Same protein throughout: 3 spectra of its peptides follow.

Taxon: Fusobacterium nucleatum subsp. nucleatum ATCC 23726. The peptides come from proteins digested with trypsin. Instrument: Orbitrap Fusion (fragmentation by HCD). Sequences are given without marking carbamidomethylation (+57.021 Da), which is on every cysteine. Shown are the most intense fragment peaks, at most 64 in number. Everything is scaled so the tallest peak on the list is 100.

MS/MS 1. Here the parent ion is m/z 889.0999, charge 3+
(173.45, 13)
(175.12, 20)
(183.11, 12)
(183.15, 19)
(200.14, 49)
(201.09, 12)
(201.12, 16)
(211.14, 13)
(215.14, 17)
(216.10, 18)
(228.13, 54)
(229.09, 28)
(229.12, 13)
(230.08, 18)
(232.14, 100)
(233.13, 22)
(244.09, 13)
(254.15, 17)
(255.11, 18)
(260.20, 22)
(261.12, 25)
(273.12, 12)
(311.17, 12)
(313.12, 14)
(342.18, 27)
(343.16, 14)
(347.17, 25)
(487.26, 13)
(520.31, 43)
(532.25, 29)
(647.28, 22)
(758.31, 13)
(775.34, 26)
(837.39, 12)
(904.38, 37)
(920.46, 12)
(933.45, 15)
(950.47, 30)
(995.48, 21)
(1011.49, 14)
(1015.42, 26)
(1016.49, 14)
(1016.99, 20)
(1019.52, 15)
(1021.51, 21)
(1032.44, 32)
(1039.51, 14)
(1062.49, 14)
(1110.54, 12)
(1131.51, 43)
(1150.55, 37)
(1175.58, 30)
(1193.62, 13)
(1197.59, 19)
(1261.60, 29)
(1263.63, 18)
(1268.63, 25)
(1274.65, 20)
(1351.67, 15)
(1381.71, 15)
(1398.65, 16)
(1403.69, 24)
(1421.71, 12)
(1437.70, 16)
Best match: GGLSEAQHGIAELGTIVQEQDNADGR
Probability: 0.99
Interpreted peaks:
y1 +R: 175.12
y2 +G: 232.14
y3 +D: 347.17
y5 +NA: 532.25
y6 +D: 647.28
y7 +Q: 775.34
y8 +E: 904.38
y9 +Q: 1032.44
y10 +V: 1131.51
b3 +GGL: 228.13
b9: 837.39
b10 +I: 950.47
b11 +A: 1021.51
b12 +E: 1150.55
b13 +L: 1263.63
b15 +GT: 1421.71
y7-NH3: 758.31
y9-NH3: 1015.42
b10-NH3: 933.45
b15-H2O: 1403.69
a3: 200.14
internal LS-H2O: 183.11
internal EA: 201.09
internal LS: 201.12
internal TI: 215.14
internal QD-CO: 216.10
internal DN: 230.08
internal QD: 244.09

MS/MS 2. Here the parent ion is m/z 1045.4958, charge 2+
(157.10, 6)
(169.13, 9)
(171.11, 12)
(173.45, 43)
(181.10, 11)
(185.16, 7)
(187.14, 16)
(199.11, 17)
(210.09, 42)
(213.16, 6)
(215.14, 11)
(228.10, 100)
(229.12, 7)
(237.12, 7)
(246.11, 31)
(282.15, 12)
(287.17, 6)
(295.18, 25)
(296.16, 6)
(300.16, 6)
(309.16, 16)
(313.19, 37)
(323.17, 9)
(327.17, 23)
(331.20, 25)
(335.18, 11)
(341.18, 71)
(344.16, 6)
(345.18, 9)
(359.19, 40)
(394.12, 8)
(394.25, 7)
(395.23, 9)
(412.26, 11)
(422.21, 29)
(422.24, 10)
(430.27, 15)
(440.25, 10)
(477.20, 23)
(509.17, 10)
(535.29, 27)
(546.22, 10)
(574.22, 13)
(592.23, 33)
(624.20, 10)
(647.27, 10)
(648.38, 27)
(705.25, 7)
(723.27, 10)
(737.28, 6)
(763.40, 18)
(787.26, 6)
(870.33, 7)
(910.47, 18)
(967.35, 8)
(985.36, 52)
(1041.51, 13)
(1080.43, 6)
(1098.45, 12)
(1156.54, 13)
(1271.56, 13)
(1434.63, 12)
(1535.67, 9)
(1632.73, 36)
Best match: GSTIVPTYDDMFDILSGMK
Probability: 0.99
Interpreted peaks:
y3 +GMK: 335.18
y4 +S: 422.21
y5 +L: 535.29
y6 +I: 648.38
y7 +D: 763.40
y8 +F: 910.47
y9 +M: 1041.51
y10 +D: 1156.54
y11 +D: 1271.56
y12 +Y: 1434.63
y13 +T: 1535.67
y14 +P: 1632.73
b3 +GST: 246.11
b4 +I: 359.19
b3-H2O: 228.10
b4-H2O: 341.18
b5-H2O: 440.25
a4: 331.20
internal PT-CO: 171.11
internal PT-H2O: 181.10
internal IV-CO: 185.16
internal TI-CO: 187.14
internal PT: 199.11
internal IV: 213.16
internal TI: 215.14
internal DI: 229.12
internal YDD: 394.12
internal PTYD: 477.20
internal DDMF: 509.17
internal PTYDD: 592.23
internal PTYDDM: 723.27

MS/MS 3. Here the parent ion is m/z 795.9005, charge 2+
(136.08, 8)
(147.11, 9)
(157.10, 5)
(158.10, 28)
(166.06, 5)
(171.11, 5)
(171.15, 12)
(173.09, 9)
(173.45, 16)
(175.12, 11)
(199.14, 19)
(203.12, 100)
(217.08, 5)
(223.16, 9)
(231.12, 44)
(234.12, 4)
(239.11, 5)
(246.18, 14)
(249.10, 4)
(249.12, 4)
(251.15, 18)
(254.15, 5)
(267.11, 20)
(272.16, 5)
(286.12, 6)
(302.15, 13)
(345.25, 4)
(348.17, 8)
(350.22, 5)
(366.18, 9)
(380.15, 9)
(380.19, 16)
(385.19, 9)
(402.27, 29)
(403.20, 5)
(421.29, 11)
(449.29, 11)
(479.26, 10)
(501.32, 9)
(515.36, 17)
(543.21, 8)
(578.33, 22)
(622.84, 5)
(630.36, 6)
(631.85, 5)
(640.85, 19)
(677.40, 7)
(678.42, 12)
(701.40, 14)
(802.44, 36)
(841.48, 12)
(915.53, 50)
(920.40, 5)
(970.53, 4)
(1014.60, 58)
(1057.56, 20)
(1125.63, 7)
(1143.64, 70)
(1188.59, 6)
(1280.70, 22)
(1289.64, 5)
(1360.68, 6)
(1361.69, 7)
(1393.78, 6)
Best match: MVATMSEYYIGVVK
Probability: 0.99
Interpreted peaks:
y1 +K: 147.11
y2 +V: 246.18
y3 +V: 345.25
y4 +G: 402.27
y5 +I: 515.36
y6 +Y: 678.42
y7 +Y: 841.48
y8 +E: 970.53
y9 +S: 1057.56
y10 +M: 1188.59
y11 +T: 1289.64
y12 +A: 1360.68
b2 +MV: 231.12
b3 +A: 302.15
b4 +T: 403.20
b4-H2O: 385.19
a2: 203.12
internal VAT-H2O: 254.15
internal VAT: 272.16
internal SEY: 380.15
internal SEYY: 543.21
Y immonium: 136.08
y12 13C: 1361.69

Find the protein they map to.
LUD domain-containing protein (HMPREF0397_1652, D5REL7).

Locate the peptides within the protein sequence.
GGLSEAQHGIAELGTIVQEQDNADGR (85-110), MVATMSEYYIGVVK (111-124), GSTIVPTYDDMFDILSGMK (125-143).

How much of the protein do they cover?
Coverage by residue: 59 of 183 (32%).